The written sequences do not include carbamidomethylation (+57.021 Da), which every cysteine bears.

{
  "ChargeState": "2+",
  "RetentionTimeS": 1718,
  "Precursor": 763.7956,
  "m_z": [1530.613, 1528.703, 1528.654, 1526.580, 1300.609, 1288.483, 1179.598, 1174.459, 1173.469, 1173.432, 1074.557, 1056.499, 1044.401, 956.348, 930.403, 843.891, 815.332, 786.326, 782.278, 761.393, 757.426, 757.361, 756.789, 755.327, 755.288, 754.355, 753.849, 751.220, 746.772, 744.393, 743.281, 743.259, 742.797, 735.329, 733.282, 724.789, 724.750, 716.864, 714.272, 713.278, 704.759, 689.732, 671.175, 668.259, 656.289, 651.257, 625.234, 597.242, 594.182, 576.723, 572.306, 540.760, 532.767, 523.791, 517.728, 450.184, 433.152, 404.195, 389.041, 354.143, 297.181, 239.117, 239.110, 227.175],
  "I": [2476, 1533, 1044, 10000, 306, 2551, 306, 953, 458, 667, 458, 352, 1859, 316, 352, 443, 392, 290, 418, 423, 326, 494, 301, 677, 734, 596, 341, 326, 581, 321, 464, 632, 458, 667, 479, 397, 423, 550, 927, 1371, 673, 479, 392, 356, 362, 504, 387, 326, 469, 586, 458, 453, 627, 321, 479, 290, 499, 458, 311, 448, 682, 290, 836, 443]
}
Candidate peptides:
1. THDEANMMFCDR - very strong
Chemical formula: C60H91N19O22S3; Share of listed intensity explained: 44%; Bond coverage: 7 of 11; Measured neutral mass: 1525.577 Da
Peak assignments:
1526.580,p
1288.483,y10
1044.401,y8
713.278,y11^2
755.288,p-NH3^2
704.759,y11-NH3^2
1173.432,y9
433.152,y3-NH3
354.143,b3
782.278,b7-NH3
668.259,b6
597.242,y4
956.348,y7-NH3
239.117,b2
450.184,y3

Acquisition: Taxon: Adineta vaga. Sample details: material: whole animal soluble protein extract. Enzyme: trypsin. Source instrument: timsTOF Pro.